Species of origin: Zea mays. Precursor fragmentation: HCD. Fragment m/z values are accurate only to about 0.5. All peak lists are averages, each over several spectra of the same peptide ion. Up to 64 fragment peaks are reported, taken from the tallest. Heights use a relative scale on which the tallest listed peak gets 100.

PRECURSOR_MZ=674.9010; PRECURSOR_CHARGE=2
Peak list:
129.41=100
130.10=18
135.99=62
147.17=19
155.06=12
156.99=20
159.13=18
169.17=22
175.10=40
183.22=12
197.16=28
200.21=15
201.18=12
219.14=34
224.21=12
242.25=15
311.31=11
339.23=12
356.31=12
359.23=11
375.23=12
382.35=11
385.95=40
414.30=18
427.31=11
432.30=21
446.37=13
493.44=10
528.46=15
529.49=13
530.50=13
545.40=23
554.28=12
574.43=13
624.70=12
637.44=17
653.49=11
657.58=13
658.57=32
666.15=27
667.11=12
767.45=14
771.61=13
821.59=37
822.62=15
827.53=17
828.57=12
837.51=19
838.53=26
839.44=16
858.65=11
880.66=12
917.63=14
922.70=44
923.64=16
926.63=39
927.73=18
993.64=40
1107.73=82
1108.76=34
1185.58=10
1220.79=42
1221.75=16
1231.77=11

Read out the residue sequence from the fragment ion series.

The precursor m/z of 674.9010 at charge 2+ translates to a neutral mass of 1347.787 Da.

For the y series, read from the C-terminus and start from water plus a proton (19.018):
y1 175.10: +156.08 = R
y 432.30: +257.20 = a gap consistent with A + W, or E + K/Q, or R + T
y 545.40: +113.10 = L/I
y 658.57: +113.17 = L/I
y 821.59: +163.02 = Y
y 922.70: +101.11 = T
y 993.64: +70.94 = A
y 1107.73: +114.09 = N
y 1220.79: +113.06 = L/I
From the end of the y ladder to the whole peptide (MH+): 128.00 = K/Q

b series (read from the N-terminus; start 1.007, a proton):
b2 242.25: +241.24 = a gap consistent with K/Q + L/I
b3 356.31: +114.06 = N
b4 427.31: +71.00 = A
b5 528.46: +101.15 = T
b 917.63: +389.17 = a gap (residues unknown)

Combined: (K/Q)LNATYLL{257.20}R. These steps give only the mass of each gap. Each L may be isoleucine.

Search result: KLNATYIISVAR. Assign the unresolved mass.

SVA weighs 257.138, for the gap of 257.20.
Its calculated mass is 1347.787 Da, and the precursor gives 1347.787.

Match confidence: confident, 99%
Fragment ions: imm(Y) at 135.99 | y1 at 175.10 | b2-H2O at 224.21 | b2 at 242.25 | b3-NH3 at 339.23 | b3 at 356.31 | y4-H2O at 414.30 | b4 at 427.31 | y4 at 432.30 | b5 at 528.46 | y5 at 545.40 | y6 at 658.57 | p-H2O^2 at 666.15 | y7 at 821.59 | y7 isotope at 822.62 | b8 at 917.63 | y8 at 922.70 | y8 isotope at 923.64 | y9 at 993.64 | y10 at 1107.73 | y10 isotope at 1108.76 | y11 at 1220.79 | y11 isotope at 1221.75